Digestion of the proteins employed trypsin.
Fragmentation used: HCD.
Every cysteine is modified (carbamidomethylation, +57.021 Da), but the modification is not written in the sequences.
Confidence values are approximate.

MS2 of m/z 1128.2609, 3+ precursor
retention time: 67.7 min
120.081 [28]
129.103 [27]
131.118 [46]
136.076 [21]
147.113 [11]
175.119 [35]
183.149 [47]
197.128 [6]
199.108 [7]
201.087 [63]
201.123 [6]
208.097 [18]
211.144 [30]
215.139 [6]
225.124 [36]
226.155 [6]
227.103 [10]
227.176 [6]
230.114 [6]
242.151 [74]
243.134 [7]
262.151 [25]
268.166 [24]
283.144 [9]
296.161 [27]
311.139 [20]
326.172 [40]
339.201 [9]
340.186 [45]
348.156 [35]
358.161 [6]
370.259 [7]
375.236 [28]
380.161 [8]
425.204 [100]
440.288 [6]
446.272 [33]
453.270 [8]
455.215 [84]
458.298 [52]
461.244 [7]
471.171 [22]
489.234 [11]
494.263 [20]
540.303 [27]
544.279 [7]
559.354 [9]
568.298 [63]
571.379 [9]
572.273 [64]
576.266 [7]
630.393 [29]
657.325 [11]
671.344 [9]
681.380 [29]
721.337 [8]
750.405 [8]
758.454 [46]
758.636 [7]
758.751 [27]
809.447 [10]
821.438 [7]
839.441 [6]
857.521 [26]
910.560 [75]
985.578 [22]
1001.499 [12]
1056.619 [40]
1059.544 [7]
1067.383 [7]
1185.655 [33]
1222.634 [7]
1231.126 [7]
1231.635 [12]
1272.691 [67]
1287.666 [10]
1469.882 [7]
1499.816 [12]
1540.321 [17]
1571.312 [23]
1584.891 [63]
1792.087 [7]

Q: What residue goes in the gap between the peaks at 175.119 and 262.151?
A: It works out to 87.032, which fits serine (S) (residue mass 87.032).

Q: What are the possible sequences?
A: IQPLEDIISAVWKENM[Oxidation]NLSEAQVQALALSR
Confidence: 99%
Competing matches: n/a

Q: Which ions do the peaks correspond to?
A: y1 at 175.12 | y2 at 262.15 | y3 at 375.24 | y4 at 446.27 | y5 at 559.35 | y6 at 630.39 | y7 at 758.45 | y8 at 857.52 | y9 at 985.58 | y10 at 1056.62 | y11 at 1185.66 | y12 at 1272.69 | y14 at 1499.82 | y14^2+ at 750.41 | y22^2+ at 1231.13 | y23^2+ at 1287.67 | y28^2+ at 1571.31 | b2 at 242.15 | b3 at 339.20 | b7 at 809.45 | b2-NH3 at 225.12 | PLE internal at 340.19 | LED internal at 358.16 | PLED internal at 455.22 | PLEDI internal at 568.30 | PLEDII internal at 681.38 | y22^2+ 13C at 1231.64